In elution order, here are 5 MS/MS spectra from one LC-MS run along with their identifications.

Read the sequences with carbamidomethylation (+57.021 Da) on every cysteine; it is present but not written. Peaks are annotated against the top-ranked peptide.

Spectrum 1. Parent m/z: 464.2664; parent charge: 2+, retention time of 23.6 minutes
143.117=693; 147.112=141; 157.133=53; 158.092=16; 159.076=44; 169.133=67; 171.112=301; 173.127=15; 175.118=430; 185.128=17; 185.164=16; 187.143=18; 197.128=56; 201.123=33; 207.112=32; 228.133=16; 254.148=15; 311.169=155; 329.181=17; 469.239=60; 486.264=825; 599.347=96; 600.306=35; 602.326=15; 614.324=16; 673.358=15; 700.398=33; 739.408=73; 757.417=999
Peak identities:
y7	757.417
y4	486.264
a2	143.117
y1	175.118
b2	171.112
b4-H2O	311.169
y5	599.347
y7-H2O	739.408
int(PV-CO)	169.133
y4-NH3	469.239
int(PV)	197.128
int(GT)	159.076
y6	700.398
b4	329.181
y1-NH3	158.092
b3	228.133
Sequence: AVGTIPVDR
Assignment confidence: probable, 90%
Formula: C40H70N12O13; Intensity explained: 90%; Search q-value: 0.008

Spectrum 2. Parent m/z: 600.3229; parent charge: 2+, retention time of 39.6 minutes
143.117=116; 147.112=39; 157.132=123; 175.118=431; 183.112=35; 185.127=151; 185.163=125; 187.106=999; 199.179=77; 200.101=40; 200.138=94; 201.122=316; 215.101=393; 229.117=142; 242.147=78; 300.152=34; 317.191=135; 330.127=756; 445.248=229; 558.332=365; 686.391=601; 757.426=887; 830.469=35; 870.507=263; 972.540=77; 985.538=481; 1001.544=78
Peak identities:
a2	187.106
y7	757.426
b3	330.127
y6	686.391
y9	985.538
y1	175.118
b2	215.101
y5	558.332
int(DL-CO)	201.122
y8	870.507
y4	445.248
int(LA)	185.127
int(DL)	229.117
y3	317.191
int(LA-CO)	157.132
int(QL)	242.147
int(AQ)	200.101
int(DLA)	300.152
Sequence: DVDLAQLQAAR
Assignment confidence: secure, 99%
Formula: C50H86N16O18; Intensity explained: 90%; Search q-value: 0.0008

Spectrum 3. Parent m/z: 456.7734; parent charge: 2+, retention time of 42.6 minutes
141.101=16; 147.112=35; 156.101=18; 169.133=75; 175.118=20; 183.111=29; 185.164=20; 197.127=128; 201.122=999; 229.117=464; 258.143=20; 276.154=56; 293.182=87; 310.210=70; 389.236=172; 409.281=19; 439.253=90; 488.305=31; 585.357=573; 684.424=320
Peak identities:
a2	201.122
y5	585.357
b2	229.117
y6	684.424
y3	389.236
int(VP)	197.127
int(PVLE)	439.253
y5++	293.182
int(VP-CO)	169.133
int(IVP)	310.210
y2	276.154
y1	147.112
y4	488.305
y2-H2O	258.143
int(IVPV)	409.281
Sequence: DIVPVLEK
Assignment confidence: secure, 99%
Formula: C42H73N9O13; Intensity explained: 97%; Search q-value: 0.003

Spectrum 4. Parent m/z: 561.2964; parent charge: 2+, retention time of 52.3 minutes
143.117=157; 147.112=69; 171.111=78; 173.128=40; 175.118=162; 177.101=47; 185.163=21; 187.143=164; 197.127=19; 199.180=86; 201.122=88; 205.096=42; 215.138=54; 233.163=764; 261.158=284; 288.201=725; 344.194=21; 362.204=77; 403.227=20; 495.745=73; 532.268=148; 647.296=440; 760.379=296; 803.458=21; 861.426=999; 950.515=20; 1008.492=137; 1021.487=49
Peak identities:
y7	861.426
a2	233.163
y2	288.201
y5	647.296
y6	760.379
b2	261.158
int(TL-CO)	187.143
y1	175.118
y4	532.268
y8	1008.492
b3	362.204
y8-H2O++	495.745
int(TL)	215.138
b3-H2O	344.194
y3	403.227
int(TL-H2O)	197.127
Sequence: LFTLDEDLR
Assignment confidence: secure, 99%
Formula: C50H80N12O17; Intensity explained: 86%; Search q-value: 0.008

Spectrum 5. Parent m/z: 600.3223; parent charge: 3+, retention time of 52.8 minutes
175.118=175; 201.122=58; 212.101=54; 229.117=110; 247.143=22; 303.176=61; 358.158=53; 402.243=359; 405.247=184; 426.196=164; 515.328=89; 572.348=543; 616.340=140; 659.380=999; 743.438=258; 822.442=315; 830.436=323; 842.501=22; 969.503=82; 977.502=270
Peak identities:
y6	659.380
y5	572.348
y3	402.243
b7	830.436
y7	822.442
b8	977.502
b3	405.247
y1	175.118
int(PNVD)	426.196
b5	616.340
y4	515.328
y8	969.503
y2	303.176
int(PN)	212.101
Sequence: KLYPNVDFYSGIVQR
Assignment confidence: secure, 99%
Formula: C84H127N21O23; Intensity explained: 88%; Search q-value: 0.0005

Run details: The proteins were cleaved with trypsin. MS/MS acquired on Q Exactive HF.